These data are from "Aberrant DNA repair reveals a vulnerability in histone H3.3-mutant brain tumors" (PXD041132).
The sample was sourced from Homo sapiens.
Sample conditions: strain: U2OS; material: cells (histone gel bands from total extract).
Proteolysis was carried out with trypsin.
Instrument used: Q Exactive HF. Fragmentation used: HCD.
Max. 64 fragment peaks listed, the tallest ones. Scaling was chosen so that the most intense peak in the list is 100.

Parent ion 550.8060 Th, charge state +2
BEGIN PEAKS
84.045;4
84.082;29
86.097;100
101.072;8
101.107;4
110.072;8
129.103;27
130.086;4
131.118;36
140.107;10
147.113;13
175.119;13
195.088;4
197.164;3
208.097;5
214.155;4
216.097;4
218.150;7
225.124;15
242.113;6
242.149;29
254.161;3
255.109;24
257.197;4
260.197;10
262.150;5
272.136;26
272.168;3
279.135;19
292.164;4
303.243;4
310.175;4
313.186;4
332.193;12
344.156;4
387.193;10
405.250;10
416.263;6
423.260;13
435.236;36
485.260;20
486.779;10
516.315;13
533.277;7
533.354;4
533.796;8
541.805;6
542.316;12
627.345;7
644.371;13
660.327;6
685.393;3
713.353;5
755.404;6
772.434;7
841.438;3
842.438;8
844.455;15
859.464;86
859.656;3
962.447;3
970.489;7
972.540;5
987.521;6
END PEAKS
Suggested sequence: IQSQQK[+56.0262]NAK [strong, 90%]
Modified residues: propionylation on K6 | Formula: C46H81N15O16 | Calculated mass: 1099.5986 Da | Precursor mass error: -1.0 ppm | Matched intensity: 56% | Bond coverage: 8 of 8 | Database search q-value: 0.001 | From protein: Zinc finger protein 706 (ZNF706, Q9Y5V0) | Position in protein: 8-16 | Protein's organism: Homo sapiens | Order not shown by the fragments: none
Assigned peaks: 147.113 y1 | 218.150 y2 | 332.193 y3 | 516.315 y4 | 644.371 y5 | 772.434 y6 | 859.464 y7 | 987.521 y8 | 242.149 b2 | 129.103 y1-H2O | 130.086 y1-NH3 | 627.345 y5-NH3 | 755.404 y6-NH3 | 842.438 y7-NH3 | 970.489 y8-NH3 | 485.260 y8-H2O^2 | 225.124 b2-NH3 | 214.155 a2 | 541.805 p-H2O^2 | 216.097 internal-QS | 313.186 internal-QK[+56.0262] | 344.156 internal-QSQ | 84.045 immonium Q-NH3 | 84.082 immonium K-NH3 | 86.097 immonium L/I | 101.072 immonium Q | 101.107 immonium K